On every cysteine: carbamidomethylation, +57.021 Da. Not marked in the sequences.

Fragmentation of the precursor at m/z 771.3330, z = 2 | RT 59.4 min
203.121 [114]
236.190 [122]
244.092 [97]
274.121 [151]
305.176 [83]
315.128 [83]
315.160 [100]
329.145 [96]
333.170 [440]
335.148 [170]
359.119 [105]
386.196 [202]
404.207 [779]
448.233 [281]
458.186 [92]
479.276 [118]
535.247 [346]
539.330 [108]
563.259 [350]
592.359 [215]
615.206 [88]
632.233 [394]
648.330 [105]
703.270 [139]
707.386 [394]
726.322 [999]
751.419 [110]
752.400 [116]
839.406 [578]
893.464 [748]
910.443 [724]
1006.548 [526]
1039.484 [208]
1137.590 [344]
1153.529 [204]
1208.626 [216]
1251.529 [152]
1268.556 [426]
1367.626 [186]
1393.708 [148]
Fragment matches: 335.148 [y2] | 448.233 [y3] | 563.259 [y4] | 726.322 [y5] | 839.406 [y6] | 910.443 [y7] | 1039.484 [y8] | 1153.529 [y9] | 1268.556 [y10] | 1367.626 [y11] | 274.121 [b2] | 632.233 [b5] | 703.270 [b6] | 1251.529 [y10-NH3] | 615.206 [b5-NH3] | 244.092 [internal-NE] | 315.128 [internal-NEA] | 329.145 [internal-VDN] | 359.119 [internal-DNE] | 458.186 [internal-VDNE]
Ranking:
1) [Carbamyl]-MVDNEAIYDICR	good, 90%
PTMs: carbamylation on the N-terminus
Chemical formula: C63H100N18O23S2
Precursor error: -8.8 ppm
Explained intensity: 51%
Cleavages seen: 10 of 11
Order taken from the database: C11-R12

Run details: The biological source of the sample is Homo sapiens. Sample conditions: strain: BT-474; material: cultured breast cancer cells; extract: full proteome, hydrophilic strong anion exchange fractionation; fraction: 19. The method of fragmentation was HCD.